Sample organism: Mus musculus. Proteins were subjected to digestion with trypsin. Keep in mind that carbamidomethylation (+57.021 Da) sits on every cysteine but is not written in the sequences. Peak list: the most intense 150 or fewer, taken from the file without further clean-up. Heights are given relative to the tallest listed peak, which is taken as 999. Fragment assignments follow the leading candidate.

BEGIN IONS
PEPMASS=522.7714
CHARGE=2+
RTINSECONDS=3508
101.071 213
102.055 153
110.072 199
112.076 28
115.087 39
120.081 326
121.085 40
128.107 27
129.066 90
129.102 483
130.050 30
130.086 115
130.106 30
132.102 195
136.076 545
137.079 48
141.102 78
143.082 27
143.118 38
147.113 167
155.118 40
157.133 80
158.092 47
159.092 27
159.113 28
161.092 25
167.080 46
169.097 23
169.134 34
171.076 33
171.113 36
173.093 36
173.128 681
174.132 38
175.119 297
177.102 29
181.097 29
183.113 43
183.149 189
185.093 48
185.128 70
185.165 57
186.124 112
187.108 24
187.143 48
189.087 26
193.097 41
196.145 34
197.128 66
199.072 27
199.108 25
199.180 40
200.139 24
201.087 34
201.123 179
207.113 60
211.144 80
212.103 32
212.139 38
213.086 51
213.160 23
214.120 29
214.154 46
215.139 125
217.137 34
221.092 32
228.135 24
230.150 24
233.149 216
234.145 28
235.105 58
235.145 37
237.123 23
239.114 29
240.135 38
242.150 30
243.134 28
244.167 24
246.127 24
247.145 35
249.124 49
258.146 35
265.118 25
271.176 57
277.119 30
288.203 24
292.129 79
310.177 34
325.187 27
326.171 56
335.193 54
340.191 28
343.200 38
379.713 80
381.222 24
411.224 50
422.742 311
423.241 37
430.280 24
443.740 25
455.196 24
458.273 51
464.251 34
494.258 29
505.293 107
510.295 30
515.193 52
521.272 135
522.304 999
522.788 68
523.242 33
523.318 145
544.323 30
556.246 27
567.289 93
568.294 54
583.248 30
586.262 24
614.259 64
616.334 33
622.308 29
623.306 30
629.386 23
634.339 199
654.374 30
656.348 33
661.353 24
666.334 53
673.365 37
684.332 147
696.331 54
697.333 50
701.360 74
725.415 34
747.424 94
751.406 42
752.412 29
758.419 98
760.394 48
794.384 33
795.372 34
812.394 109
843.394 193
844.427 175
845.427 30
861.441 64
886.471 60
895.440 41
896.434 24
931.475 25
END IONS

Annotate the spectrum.
| m/z | ion |
|---|---|
| 132.102 | y1 +L |
| 233.149 | y2 +T |
| 230.150 | b2 +KT |
| 464.251 | b4 +YA |
| 684.332 | b6 +GY |
| 812.394 | b7 +Q |
| 215.139 | y2-H2O |
| 343.200 | y3-H2O |
| 212.139 | b2-H2O |
| 794.384 | b7-H2O |
| 795.372 | b7-NH3 |
| 101.071 | Imm-Q |
| 136.076 | Imm-Y |
| 137.079 | Imm-Y M+1 |

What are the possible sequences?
{"KTYAGYQTL": 0.99}

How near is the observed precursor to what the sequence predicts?
Theoretical m/z 522.7717; mass error -0.5 ppm.

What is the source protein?
Isoform LAMP-2C of Lysosome-associated membrane glycoprotein 2 (Lamp2, P17047-3), residues 407 to 415; the same sequence is also encoded elsewhere (other genes: 2).

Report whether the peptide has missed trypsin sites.
1 left uncut: after K1.

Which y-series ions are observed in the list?
y1 and y2.